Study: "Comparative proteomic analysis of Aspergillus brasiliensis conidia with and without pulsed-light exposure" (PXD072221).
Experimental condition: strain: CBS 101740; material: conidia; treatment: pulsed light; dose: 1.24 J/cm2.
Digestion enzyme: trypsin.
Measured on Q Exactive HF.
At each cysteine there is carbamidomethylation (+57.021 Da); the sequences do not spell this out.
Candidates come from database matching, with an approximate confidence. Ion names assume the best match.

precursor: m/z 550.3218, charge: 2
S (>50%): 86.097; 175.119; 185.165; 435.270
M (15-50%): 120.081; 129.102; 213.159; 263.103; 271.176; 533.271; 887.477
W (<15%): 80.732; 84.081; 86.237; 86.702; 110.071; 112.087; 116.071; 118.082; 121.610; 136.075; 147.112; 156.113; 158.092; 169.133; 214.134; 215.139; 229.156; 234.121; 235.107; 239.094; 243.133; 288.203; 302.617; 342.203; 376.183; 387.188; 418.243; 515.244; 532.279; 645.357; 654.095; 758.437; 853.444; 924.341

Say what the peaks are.
mz,ion
147.112,y1 +K
645.357,y5
758.437,y6 +I
887.477,y7 +E
213.159,b2 +VL
342.203,b3 +E
129.102,y1-H2O
387.188,y3-NH3
515.244,y4-NH3
185.165,a2
84.081,imm K-NH3
86.097,imm L/I

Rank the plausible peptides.
VLEILQQEK 0.99

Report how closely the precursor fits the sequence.
Error +0.5 ppm vs. calculated m/z 550.3215.

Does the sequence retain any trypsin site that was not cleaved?
Zero missed sites.

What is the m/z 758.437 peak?
The signal at m/z 758.437 corresponds to y6, namely the last 6 residues (ILQQEK), charge 1+.